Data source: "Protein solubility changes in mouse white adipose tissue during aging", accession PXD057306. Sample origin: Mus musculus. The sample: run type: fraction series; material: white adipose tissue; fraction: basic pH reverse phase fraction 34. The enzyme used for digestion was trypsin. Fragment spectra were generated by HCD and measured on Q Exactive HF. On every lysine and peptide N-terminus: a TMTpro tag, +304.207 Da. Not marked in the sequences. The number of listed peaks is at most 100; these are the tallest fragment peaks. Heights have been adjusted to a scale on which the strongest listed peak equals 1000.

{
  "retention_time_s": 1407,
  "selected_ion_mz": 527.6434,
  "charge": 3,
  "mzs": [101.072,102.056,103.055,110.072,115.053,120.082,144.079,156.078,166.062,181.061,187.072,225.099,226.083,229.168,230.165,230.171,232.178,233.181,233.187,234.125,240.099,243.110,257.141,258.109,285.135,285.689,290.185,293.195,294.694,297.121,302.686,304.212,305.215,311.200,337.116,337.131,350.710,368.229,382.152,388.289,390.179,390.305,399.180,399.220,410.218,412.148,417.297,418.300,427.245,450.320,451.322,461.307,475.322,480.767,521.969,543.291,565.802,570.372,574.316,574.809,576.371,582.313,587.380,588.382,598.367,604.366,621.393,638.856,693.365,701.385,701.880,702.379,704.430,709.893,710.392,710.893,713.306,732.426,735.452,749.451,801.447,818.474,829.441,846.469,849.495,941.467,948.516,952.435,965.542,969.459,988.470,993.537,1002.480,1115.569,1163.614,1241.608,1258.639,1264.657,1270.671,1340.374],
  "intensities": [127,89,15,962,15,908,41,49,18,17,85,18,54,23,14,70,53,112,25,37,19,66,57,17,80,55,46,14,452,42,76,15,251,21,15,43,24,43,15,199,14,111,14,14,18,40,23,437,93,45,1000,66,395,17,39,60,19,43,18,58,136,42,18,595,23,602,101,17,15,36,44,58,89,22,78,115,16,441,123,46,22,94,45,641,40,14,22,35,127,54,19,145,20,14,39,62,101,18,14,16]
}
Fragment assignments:
- 101.072: Imm-Q
- 102.056: Imm-E
- 110.072: Imm-H
- 120.082: Imm-F
- 187.072: internal GE
- 240.099: internal EQ-H2O
- 243.110: internal QN
- 257.141: internal FH-CO
- 258.109: internal EQ
- 285.135: internal FH
- 294.694: y2++
- 305.215: tag ion
- 368.229: y3++
- 390.179: internal QNF
- 390.305: a1
- 399.180: internal NFH
- 418.300: b1
- 451.322: y1
- 475.322: b2
- 480.767: y5-NH3++
- 521.969: p-NH3+++
- 565.802: b7++
- 570.372: y2-H2O
- 576.371: a3
- 582.313: y7++
- 588.382: y2
- 604.366: b3
- 704.430: a4
- 732.426: b4
- 735.452: y3
- 818.474: a5
- 829.441: b5-NH3
- 846.469: b5
- 849.495: y4
- 965.542: a6
- 993.537: b6
- 1163.614: y7
Sequences that fit: {"LGEQNFHK": "99%"}
Modifications: only the fixed ones; Chemical formula: C59[13C]14H115N15[15N]4O19; Monoisotopic mass: 1579.8968 Da; Error: +7.3 ppm; Bonds covered: 7 of 7; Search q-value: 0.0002; Protein: Collagen alpha-2(VI) chain (Col6a2, Q02788); Position in protein: 859-866; Precursor neutral mass: 1579.908 Da; Order not fixed by the main ion series: none